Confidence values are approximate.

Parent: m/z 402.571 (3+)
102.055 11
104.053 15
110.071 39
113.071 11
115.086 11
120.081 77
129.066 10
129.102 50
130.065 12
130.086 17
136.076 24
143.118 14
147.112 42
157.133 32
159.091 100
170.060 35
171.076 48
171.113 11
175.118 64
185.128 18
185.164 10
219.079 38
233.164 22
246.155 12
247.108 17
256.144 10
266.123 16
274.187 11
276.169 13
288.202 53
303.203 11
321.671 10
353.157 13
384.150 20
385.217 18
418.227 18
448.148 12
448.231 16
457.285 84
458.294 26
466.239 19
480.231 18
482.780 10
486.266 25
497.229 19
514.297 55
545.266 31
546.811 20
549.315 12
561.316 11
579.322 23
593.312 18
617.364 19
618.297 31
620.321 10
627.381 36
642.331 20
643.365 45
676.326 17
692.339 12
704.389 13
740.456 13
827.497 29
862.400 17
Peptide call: IGAHSIIGPNVK
P(correct): 0.99
Mods: none
Calculated monoisotopic mass: 1204.6928 Da
Cleavages seen: 8 of 11
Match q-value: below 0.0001
Observed mass: 1204.691 Da
Order not fixed by the main ion series: G8-V11
Marked peaks:
* 110.071 = immonium H
* 129.102 = y1-18
* 130.086 = y1-17
* 143.118 = a2
* 147.112 = y1
* 171.113 = b2
* 266.123 = internal-GAH
* 353.157 = internal-GAHS
* 448.231 = b5-18
* 466.239 = b5
* 482.780 = y9^2
* 514.297 = y5
* 546.811 = y11^2
* 561.316 = b6-18
* 579.322 = b6
* 627.381 = y6
* 740.456 = y7
* 827.497 = y8

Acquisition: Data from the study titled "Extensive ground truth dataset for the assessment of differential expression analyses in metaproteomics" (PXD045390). Cleavage enzyme: trypsin. MS instrument: Orbitrap Exploris 480 | fragmentation: HCD.